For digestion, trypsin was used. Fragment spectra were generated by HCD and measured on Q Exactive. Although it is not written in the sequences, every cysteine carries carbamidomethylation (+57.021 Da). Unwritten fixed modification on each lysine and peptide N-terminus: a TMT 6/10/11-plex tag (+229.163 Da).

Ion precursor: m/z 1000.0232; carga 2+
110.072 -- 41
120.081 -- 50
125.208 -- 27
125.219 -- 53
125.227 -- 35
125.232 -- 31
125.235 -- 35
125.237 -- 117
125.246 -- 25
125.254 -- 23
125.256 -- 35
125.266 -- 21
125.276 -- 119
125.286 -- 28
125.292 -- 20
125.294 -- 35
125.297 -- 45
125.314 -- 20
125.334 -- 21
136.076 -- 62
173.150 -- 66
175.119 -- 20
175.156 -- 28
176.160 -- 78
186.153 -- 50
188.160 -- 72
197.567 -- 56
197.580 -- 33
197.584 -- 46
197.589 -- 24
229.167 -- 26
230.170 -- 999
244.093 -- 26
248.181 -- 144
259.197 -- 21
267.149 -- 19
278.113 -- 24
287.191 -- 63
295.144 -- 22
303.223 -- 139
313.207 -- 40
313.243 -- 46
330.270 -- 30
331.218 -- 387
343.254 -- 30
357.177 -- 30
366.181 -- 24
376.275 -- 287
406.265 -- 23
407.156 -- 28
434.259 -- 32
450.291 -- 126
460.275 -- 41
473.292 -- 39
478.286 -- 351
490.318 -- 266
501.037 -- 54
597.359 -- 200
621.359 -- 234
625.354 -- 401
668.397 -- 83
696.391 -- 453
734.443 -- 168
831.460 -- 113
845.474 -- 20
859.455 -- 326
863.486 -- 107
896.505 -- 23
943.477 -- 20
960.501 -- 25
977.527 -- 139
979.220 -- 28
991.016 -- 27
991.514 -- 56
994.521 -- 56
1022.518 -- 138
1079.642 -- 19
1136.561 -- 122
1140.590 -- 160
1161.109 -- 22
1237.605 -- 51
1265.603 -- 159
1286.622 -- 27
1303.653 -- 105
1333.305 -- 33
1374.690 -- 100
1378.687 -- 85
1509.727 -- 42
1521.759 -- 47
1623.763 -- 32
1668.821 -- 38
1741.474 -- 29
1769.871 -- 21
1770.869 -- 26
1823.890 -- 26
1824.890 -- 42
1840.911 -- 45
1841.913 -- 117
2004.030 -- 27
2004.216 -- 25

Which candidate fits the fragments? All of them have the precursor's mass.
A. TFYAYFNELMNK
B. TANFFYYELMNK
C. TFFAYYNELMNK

C, peptide TFFAYYNELMNK. The matched b and y ions number 16 for A, 12 for B and 22 for C.

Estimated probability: 99%
Fragment ions:
120.081  Imm-F
136.076  Imm-Y
230.170  tag ion
244.093  internal NE
267.149  internal FF-CO
278.113  internal YN
295.144  internal FF
303.223  a1
331.218  b1
357.177  internal NEL
366.181  internal FFA
376.275  y1
407.156  internal YNE
450.291  a2
460.275  b2-H2O
473.292  y2-NH3
478.286  b2
490.318  y2
597.359  a3
621.359  y3
625.354  b3
668.397  a4
696.391  b4
734.443  y4
831.460  a5
845.474  y5-H2O
859.455  b5
863.486  y5
960.501  y6-NH3
977.527  y6
991.016  precursor-H2O++
991.514  precursor-NH3++
994.521  a6
1022.518  b6
1136.561  b7
1140.590  y7
1237.605  a8
1265.603  b8
1286.622  y8-NH3
1303.653  y8
1374.690  y9
1378.687  b9
1509.727  b10
1521.759  y10
1623.763  b11
1668.821  y11